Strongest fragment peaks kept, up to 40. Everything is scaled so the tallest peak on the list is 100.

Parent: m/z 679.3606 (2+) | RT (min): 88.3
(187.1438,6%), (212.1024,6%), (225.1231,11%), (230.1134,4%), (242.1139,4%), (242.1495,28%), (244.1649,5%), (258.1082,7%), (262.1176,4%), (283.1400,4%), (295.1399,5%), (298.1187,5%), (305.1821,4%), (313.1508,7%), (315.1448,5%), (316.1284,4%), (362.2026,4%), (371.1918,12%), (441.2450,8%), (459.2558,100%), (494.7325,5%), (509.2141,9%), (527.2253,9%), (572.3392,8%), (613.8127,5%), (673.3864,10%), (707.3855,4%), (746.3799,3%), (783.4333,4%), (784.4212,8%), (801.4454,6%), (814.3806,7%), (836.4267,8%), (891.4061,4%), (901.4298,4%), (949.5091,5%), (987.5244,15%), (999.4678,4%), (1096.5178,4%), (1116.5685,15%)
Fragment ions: 305.1821 y3 | 362.2026 y4 | 459.2558 y5 | 572.3392 y6 | 673.3864 y7 | 801.4454 y8 | 987.5244 y9 | 1116.5685 y10 | 242.1495 b2 | 371.1918 b3 | 441.2450 y5-H2O | 783.4333 y8-H2O | 784.4212 y8-NH3 | 613.8127 y11-H2O++ | 225.1231 b2-NH3 | 212.1024 int. QT-H2O | 230.1134 int. QT | 242.1139 int. PGS | 258.1082 int. QE | 298.1187 int. EW-H2O | 313.1508 int. PGSA | 315.1448 int. WQ | 316.1284 int. EW
Leading candidate: IQEWQTIPGSAK
Confidence: 99%
Other contenders: -
Calculated monoisotopic mass: 1356.7038 Da | Precursor mass error: +2.1 ppm | Intensity explained: 76% | Cleavages seen: 8 of 11 | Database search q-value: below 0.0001 | Protein match: O-succinylbenzoic acid--CoA ligase (menE, Q8KBE0) | Position in protein: 435-446 | Taxon: Chlorobaculum tepidum | Neutral mass: 1356.707 Da

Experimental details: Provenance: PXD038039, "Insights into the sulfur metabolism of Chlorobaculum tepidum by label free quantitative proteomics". The sample was prepared from Chlorobaculum tepidum TLS. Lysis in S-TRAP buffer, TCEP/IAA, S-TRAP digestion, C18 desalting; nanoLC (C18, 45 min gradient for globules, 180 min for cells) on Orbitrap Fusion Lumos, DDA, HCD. Sample details: material: whole cell lysate; time: 40 hours post incubation. Cleavage enzyme: trypsin. Precursor fragmentation: HCD.